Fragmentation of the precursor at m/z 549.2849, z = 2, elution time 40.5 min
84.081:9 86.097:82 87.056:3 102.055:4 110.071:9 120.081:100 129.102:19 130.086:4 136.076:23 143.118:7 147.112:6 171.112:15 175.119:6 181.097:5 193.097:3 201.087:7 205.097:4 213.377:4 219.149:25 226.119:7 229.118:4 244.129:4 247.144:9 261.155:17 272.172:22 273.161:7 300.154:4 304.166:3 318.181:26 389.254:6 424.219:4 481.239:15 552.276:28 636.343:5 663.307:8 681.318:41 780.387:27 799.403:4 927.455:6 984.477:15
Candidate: LGFVEAGYNK (secure)
Formula: C51H76N12O15
Calculated monoisotopic mass: 1096.5553 Da
Mass error: -0.1 ppm
Intensity explained: 87%
Cleavages seen: 9 of 9
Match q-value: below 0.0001
Precursor neutral mass: 1096.555 Da
Residues the ladder does not order: none
Interpreted peaks:
147.11 → y1
261.16 → y2
424.22 → y3
481.24 → y4
552.28 → y5
681.32 → y6
780.39 → y7
927.46 → y8
984.48 → y9
171.11 → b2
318.18 → b3
129.10 → y1-H2O
130.09 → y1-NH3
244.13 → y2-NH3
663.31 → y6-H2O
143.12 → a2
201.09 → internal EA
205.10 → internal GF
219.15 → internal FV-CO
229.12 → internal VE
247.14 → internal FV
300.15 → internal VEA
304.17 → internal GFV
84.08 → imm(K-NH3)
86.10 → imm(L/I)
87.06 → imm(N)
102.06 → imm(E)
120.08 → imm(F)
136.08 → imm(Y)

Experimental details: organism=Maribacter sp. MAR_2009_72. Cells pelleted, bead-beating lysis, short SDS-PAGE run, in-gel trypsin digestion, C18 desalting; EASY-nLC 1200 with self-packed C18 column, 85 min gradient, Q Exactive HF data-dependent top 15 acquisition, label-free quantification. Experimental condition: strain: MAR_2009_72 (DSM 29384); material: cells; medium: HaHa_100V with 0.3 g/L casamino acids; treatment: galactose; dose: 2 g/L; time: harvest at OD600 0.25. Enzyme: trypsin. Mass spectrometer Q Exactive HF, fragmentation HCD.